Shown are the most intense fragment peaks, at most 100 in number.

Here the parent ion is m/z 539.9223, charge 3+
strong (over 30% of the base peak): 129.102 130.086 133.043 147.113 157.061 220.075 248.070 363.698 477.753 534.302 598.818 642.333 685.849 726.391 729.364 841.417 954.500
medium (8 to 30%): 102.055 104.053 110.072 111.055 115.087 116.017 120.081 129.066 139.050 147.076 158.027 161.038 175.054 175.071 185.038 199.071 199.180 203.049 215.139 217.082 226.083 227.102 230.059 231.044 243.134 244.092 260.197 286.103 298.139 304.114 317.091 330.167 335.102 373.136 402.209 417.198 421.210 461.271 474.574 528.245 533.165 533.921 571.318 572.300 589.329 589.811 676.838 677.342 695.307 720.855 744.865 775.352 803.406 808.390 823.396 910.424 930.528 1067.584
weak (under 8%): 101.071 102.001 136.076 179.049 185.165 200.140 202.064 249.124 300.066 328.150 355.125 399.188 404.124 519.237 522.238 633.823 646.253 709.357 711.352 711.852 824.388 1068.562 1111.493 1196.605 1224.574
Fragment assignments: y(1)+ = 147.113, y(2)+ = 260.197, y(4)+ = 461.271, y(5)+ = 589.329, y(6)+ = 726.391, y(6)++ = 363.698, y(7)+ = 841.417, y(7)++ = 421.210, y(8)+ = 954.500, y(8)++ = 477.753, y(9)+ = 1067.584, y(10)++ = 598.818, y(11)++ = 642.333, y(12)++ = 685.849, y(13)++ = 729.364, b(2)+ = 248.070, b(3)+ = 335.102, y(1)-H2O+ = 129.102, y(1)-NH3+ = 130.086, y(5)-H2O+ = 571.318, y(5)-NH3+ = 572.300, y(6)-NH3+ = 709.357, y(7)-NH3+ = 824.388, y(10)-H2O++ = 589.811, y(11)-NH3++ = 633.823, y(12)-H2O++ = 676.838, y(12)-NH3++ = 677.342, y(13)-NH3++ = 720.855, b(2)-H2O+ = 230.059, b(3)-H2O+ = 317.091, b(4)-H2O+ = 404.124, b(5)-H2O+ = 533.165, b(6)-H2O+ = 646.253, a(1)+ = 133.043, a(2)+ = 220.075, prec-H2O+++ = 533.921, internal SS-CO = 147.076, internal SS-H2O = 157.061, internal SS = 175.071, internal SE-H2O = 199.071, internal EL-CO = 215.139, internal SE = 217.082, internal EL = 243.134, internal SSE-H2O = 286.103, internal SSE = 304.114, internal SEL = 330.167, internal SSEL = 417.198, Q immonium = 101.071, E immonium = 102.055, H immonium = 110.072
Candidate: C[Carbamidomethyl]SSSELIDHQSNLK 0.99
PTMs: carbamidomethylation on C1
Calculated mass: 1616.7464 Da
Mass error: -0.8 ppm
Cleavages seen: 12 of 13
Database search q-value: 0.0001
Measured neutral mass: 1616.745 Da
Residues the ladder does not order: S11-N12

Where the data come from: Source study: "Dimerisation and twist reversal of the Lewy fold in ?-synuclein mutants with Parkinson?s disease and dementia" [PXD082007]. Biological source: Homo sapiens. Conditions of this sample: material: brain; extract: sarkosyl-insoluble fraction; method: label-free LC-MS/MS, Q Exactive Plus. For digestion, trypsin was used. Fragmentation: HCD.